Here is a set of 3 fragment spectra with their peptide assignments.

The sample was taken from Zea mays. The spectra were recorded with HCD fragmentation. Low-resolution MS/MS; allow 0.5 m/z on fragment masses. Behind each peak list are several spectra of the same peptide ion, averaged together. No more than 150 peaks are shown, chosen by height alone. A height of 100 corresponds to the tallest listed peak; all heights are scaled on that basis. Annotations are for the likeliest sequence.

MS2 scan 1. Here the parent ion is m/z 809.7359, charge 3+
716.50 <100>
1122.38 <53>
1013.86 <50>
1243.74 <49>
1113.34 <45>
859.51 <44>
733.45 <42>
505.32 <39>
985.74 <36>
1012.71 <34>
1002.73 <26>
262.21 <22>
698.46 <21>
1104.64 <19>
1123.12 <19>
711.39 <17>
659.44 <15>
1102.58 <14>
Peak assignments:
262.21 y2
505.32 y5
1012.71 y10
1243.74 y12
985.74 y20 2+
1013.86 y21 2+
1122.38 y23 2+
698.46 y7-NH3
Possible peptides:
- ALESGSSSGAEHAC[Carbamidomethyl]AALLPLTAASR (very likely, 90%)
Elemental formula: C100H167N31O37S; Bonds covered: 7 of 24

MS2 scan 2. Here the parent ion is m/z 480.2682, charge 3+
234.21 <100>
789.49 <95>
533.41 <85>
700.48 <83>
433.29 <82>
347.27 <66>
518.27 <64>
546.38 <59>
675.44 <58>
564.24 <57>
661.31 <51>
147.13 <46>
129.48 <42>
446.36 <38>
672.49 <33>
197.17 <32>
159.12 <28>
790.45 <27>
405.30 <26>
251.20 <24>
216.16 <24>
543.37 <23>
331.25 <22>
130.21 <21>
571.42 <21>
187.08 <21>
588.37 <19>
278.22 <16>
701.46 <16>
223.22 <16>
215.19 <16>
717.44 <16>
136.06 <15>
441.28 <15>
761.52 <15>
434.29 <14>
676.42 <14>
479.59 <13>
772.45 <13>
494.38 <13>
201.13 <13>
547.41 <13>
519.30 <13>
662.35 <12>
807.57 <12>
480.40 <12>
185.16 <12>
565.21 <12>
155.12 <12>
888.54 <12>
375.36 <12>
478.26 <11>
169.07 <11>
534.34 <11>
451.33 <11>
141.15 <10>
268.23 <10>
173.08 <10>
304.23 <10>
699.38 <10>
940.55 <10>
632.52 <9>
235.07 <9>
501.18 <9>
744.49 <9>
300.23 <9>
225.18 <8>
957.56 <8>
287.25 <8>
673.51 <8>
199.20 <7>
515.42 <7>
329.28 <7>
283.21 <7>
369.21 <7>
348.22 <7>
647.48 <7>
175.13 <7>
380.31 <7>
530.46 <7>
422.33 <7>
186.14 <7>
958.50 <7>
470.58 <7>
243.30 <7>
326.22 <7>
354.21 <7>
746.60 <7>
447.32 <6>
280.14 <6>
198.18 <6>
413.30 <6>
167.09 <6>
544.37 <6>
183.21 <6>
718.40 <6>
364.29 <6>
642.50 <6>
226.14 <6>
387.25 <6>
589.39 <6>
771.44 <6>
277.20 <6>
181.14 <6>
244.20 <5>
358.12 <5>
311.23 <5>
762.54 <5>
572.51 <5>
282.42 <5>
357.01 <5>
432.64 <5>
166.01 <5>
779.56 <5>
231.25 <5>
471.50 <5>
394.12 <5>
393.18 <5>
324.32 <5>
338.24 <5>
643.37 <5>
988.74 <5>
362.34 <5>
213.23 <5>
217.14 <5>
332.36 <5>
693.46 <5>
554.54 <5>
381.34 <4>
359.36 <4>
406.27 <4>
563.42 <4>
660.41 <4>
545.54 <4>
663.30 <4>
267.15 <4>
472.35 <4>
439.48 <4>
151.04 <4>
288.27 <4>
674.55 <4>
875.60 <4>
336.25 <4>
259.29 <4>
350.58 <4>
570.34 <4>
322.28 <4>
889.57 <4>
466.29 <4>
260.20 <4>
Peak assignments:
147.13 y1
234.21 y2
347.27 y3
446.36 y4
533.41 y5
632.52 y6
875.60 y8
201.13 b2
451.33 b4
564.24 b5
693.46 b6
216.16 y2-H2O
329.28 y3-H2O
433.29 b4-H2O
546.38 b5-H2O
888.54 b8-H2O
434.29 b4-H2O isotope
447.32 y4 isotope
534.34 y5 isotope
547.41 b5-H2O isotope
565.21 b5 isotope
889.57 b8-H2O isotope
Possible peptides:
- EAIHIENVSVISK (near certain, 99%)
Elemental formula: C63H107N17O21; Bonds covered: 10 of 12

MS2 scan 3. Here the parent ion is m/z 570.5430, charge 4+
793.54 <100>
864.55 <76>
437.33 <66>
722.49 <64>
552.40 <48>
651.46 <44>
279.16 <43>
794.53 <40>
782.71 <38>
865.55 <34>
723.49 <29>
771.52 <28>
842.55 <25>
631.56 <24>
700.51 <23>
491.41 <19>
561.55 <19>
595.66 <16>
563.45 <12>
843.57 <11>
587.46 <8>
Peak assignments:
552.40 y4
651.46 y5
722.49 y6
793.54 y7
864.55 y8
782.71 y14 2+
491.41 b8 2+
595.66 b10-H2O 2+
437.33 y3 or b3
723.49 y6 isotope
794.53 y7 isotope
865.55 y8 isotope
Possible peptides:
- C[Carbamidomethyl]YLAAHHQILAHAAAVDVYR (very likely, 90%)
Elemental formula: C102H155N31O27S; Bonds covered: 7 of 19